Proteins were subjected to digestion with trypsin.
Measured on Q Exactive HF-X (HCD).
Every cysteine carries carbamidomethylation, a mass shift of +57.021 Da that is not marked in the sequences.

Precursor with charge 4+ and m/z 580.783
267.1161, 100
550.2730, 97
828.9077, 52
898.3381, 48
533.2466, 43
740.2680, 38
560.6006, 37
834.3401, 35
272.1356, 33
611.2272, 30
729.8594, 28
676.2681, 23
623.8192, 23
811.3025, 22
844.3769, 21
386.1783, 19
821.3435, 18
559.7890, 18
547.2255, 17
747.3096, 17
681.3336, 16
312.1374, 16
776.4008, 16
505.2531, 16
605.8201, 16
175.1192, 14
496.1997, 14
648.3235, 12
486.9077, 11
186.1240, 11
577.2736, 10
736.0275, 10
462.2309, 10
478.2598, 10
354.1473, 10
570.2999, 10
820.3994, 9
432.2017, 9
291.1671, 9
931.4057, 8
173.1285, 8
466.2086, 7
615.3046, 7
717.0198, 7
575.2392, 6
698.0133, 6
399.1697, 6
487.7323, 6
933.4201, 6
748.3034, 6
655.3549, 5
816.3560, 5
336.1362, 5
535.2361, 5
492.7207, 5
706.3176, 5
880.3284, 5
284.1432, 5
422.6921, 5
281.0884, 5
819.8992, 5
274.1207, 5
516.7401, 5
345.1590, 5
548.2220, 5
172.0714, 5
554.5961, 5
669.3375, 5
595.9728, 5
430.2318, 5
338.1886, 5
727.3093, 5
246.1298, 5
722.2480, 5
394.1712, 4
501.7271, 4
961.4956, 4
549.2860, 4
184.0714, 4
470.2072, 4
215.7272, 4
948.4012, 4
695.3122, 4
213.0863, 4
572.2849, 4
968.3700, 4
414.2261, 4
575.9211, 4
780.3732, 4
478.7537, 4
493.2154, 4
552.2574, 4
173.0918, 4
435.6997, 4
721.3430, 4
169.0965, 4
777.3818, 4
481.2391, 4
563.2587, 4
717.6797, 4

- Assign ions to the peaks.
  172.0714 is b3, 175.1192 is y1, 414.2261 is y7^2, 478.2598 is y8^2, 486.9077 is y12^3, 559.7890 is y9^2, 615.3046 is y10-NH3^2, 623.8192 is y10^2, 681.3336 is y11^2, 698.0133 is y18^3, 717.0198 is y19^3, 721.3430 is y12-NH3^2, 729.8594 is y12^2, 736.0275 is y20^3, 819.8992 is y14-H2O^2, 820.3994 is y14-NH3^2, 828.9077 is y14^2

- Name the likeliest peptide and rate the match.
  GGGGSGYKPTPDQYQSQPRPSR - 99%

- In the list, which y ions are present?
  y1, y7, y8, y9, y10, y11, y12, y14, y18, y19 and y20.

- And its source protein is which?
  Ankyrin repeat protein (Esi_0105_0006, D7FH38), residues 559 to 580.

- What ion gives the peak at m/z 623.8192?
  Peak at m/z 623.8192, assigned y10^2: the last 10 residues (QYQSQPRPSR), charge 2+.

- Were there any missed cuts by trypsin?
  No.